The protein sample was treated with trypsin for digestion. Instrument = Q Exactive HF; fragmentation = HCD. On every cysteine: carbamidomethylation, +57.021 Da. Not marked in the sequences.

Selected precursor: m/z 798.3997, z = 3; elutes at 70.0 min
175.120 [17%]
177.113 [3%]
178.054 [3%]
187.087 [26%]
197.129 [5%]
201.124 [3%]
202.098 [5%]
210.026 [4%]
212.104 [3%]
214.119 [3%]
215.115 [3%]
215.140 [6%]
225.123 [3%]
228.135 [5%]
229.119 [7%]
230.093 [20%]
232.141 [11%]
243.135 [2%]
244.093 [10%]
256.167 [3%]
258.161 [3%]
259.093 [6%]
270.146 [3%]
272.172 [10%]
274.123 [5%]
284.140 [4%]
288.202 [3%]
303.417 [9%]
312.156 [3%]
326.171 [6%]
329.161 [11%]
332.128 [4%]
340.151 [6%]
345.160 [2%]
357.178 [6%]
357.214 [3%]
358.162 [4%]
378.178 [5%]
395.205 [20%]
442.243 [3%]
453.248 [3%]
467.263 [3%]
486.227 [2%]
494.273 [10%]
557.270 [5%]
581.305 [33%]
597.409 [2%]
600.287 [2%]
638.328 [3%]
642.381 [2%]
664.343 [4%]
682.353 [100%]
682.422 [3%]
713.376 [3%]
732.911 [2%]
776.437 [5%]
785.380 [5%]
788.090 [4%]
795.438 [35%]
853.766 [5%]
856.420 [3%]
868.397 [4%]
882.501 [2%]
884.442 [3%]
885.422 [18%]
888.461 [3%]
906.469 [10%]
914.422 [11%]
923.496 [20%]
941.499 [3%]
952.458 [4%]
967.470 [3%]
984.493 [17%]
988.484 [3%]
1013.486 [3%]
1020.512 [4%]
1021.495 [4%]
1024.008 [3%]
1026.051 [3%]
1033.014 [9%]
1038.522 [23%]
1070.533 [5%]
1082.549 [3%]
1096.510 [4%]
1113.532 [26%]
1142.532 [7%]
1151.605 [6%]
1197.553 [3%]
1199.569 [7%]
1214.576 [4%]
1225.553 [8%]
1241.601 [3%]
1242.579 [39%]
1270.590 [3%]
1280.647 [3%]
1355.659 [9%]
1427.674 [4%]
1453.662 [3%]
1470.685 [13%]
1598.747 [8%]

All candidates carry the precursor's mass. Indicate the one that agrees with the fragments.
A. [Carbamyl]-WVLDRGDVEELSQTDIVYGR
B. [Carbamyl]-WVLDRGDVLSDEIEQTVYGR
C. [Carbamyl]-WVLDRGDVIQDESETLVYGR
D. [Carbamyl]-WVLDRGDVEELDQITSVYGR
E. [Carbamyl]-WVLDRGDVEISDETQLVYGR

Choice D, [Carbamyl]-WVLDRGDVEELDQITSVYGR. b and y ions that find a matching peak: 19 for A, 13 for B, 13 for C, 26 for D and 15 for E.

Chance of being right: 0.90
Ions assigned: 175.12 y1 | 232.14 y2 | 395.21 y3 | 494.27 y4 | 581.31 y5 | 682.35 y6 | 795.44 y7 | 923.50 y8 | 1038.52 y9 | 1151.61 y10 | 1280.65 y11 | 1033.01 y18^2 | 1082.55 y19^2 | 230.09 b1 | 329.16 b2 | 442.24 b3 | 557.27 b4 | 713.38 b5 | 885.42 b7 | 984.49 b8 | 1113.53 b9 | 1242.58 b10 | 1355.66 b11 | 1470.69 b12 | 1598.75 b13 | 856.42 b14^2 | 215.12 y2-NH3 | 378.18 y3-NH3 | 664.34 y6-H2O | 906.47 y8-NH3 | 453.25 y8-H2O^2 | 1020.51 y9-H2O | 1021.50 y9-NH3 | 1024.01 y18-H2O^2 | 868.40 b7-NH3 | 967.47 b8-NH3 | 1096.51 b9-NH3 | 1225.55 b10-NH3 | 1453.66 b12-NH3 | 202.10 a1 | 1214.58 a10 | 197.13 internal-IT-H2O | 201.12 internal-LD-CO | 215.14 internal-IT | 225.12 internal-EL-H2O | 229.12 internal-LD | 243.14 internal-EL | 244.09 internal-DQ | 259.09 internal-EE | 340.15 internal-VEE-H2O | 357.18 internal-LDQ | 358.16 internal-VEE